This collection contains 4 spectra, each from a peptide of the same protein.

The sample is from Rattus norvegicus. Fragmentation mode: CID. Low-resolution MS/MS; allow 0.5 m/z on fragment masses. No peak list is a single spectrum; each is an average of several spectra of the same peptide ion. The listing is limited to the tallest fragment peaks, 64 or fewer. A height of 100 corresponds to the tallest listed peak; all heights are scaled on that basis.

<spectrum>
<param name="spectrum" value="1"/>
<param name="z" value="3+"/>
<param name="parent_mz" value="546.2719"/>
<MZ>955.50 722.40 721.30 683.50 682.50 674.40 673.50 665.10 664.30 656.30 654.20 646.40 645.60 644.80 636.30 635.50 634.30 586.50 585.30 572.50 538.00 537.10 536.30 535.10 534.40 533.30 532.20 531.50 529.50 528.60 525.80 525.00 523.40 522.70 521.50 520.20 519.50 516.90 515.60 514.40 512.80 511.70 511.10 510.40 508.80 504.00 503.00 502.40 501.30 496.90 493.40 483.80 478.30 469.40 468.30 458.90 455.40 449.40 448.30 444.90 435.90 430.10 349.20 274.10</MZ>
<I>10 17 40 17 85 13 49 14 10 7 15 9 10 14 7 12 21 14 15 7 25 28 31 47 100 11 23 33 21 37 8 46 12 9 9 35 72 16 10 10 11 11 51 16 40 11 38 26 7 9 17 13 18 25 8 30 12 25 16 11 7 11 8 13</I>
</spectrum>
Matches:
1) LC[+57.0215]GHTLPHSWVSSR, near certain
Annotated peaks: b2 274.10, y3 349.20, y4 448.30, b8 2+ 458.90, b4 468.30, y8 2+ 478.30, b9-H2O 2+ 493.40, b9 2+ 502.40, y13 3+ 508.80, y9 2+ 535.10, y10 2+ 585.30, y5 634.30, b11 2+ or y11-H2O 2+ 644.80, b6-H2O 664.30, y12 2+ 682.50, y6 721.30, y6 M+1 722.40, y8 955.50

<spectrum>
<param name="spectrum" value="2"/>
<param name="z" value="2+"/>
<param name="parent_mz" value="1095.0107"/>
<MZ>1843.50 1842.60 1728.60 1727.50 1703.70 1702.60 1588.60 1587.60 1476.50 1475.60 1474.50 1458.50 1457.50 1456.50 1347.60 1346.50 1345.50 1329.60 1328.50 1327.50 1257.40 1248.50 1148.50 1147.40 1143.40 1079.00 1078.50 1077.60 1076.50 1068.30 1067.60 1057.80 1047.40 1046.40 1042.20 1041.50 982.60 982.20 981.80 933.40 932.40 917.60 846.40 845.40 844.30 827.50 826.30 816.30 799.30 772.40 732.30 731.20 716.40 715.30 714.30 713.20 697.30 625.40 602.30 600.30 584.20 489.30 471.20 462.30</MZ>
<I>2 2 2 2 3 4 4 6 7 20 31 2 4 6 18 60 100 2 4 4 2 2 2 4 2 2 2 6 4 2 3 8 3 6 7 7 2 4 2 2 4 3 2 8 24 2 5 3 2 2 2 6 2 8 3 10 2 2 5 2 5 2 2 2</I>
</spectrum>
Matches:
1) ILEMDIEPTTNC[+57.0215]FYDSLK, near certain
Annotated peaks: b5-H2O 584.20, b5 602.30, b6-H2O 697.30, b6 715.30, b6 M+1 716.40, y6 772.40, a7 816.30, b7-H2O 826.30, b7 844.30, b7 M+1 845.40, y7 932.40, y7 M+1 933.40, y16 2+ 981.80, y8 1046.40, y8 M+1 1047.40, b10 1143.40, y9 1147.40, y9 M+1 1148.50, y10 1248.50, y11-H2O 1327.50, y11-NH3 1328.50, y11-NH3 M+1 1329.60, y11 1345.50, y11 M+1 1346.50, y12-H2O 1456.50, y12 1474.50, y12 M+1 1475.60, y13 1587.60, y13 M+1 1588.60, y14 1702.60, y14 M+1 1703.70, b15 1842.60, b15 M+1 1843.50

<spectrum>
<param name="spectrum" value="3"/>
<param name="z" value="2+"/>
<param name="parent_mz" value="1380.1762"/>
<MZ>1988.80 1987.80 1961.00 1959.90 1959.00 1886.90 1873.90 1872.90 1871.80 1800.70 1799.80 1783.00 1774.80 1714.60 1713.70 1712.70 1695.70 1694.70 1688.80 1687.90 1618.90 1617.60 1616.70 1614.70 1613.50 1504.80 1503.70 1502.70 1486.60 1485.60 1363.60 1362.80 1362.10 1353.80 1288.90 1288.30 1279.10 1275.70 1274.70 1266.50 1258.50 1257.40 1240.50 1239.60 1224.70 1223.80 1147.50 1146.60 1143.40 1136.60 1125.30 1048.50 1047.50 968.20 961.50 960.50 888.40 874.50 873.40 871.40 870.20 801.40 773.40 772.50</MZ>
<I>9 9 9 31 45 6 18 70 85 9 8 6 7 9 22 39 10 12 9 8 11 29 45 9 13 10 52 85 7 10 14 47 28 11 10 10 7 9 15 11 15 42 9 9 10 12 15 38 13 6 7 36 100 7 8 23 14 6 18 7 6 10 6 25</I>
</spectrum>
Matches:
1) IAQLC[+57.0215]SQSPSANPMQVSSTGNELAIR, near certain
Annotated peaks: y7 772.50, b7 801.40, b8-H2O 870.20, b8-NH3 871.40, y8 873.40, y8 M+1 874.50, b8 888.40, y9 960.50, y9 M+1 961.50, b9-NH3 968.20, y10 1047.50, y10 M+1 1048.50, b11-H2O 1125.30, b11 1143.40, y11 1146.60, y11 M+1 1147.50, b12-H2O 1239.60, b12 1257.40, b12 M+1 1258.50, y12 1274.70, y12 M+1 1275.70, y24-H2O 2+ 1279.10, y24 2+ 1288.30, b14 1485.60, b14 M+1 1486.60, y14 1502.70, y14 M+1 1503.70, b15 1613.50, b15 M+1 1614.70, y15 1616.70, y15 M+1 1617.60, y16 1687.90, y16 M+1 1688.80, b16-H2O 1694.70, b16 1712.70, b16 M+1 1713.70, y17 1774.80, b17-NH3 1783.00, b17 1799.80, b17 M+1 1800.70, y18 1871.80, y18 M+1 1872.90, b18 1886.90, y19 1959.00, y19 M+1 1959.90, b19 1987.80, b19 M+1 1988.80

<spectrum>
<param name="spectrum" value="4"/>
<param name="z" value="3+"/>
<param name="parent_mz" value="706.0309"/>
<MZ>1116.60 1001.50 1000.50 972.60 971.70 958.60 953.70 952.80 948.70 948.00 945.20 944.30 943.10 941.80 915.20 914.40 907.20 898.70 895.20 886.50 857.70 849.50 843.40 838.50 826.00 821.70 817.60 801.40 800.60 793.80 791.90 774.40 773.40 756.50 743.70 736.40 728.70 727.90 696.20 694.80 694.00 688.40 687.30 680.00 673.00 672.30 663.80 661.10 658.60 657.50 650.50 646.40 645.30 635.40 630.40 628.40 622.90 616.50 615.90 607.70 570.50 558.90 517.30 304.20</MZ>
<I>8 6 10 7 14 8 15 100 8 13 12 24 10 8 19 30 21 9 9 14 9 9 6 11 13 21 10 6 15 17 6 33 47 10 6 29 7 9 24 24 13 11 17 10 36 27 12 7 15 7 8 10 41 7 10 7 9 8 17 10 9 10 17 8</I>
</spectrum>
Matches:
1) LVDLERDFQNLQQNVER, near certain
Annotated peaks: y2 304.20, y4 517.30, b9 2+ 558.90, b5 570.50, b10 2+ 615.90, y5-NH3 628.40, y15 3+ 635.40, y5 645.30, y5 M+1 646.40, b11 2+ 672.30, y11 2+ 696.20, b12 2+ 736.40, y6 773.40, b13 2+ 800.60, y13 2+ 838.50, b14 2+ 857.70, y7 886.50, y14 2+ 895.20, b15 2+ 907.20, y15 2+ 952.80, b16 2+ 971.70, y8 1000.50, y8 M+1 1001.50, b9 1116.60

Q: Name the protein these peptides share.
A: Cubilin (Cubn, O70244).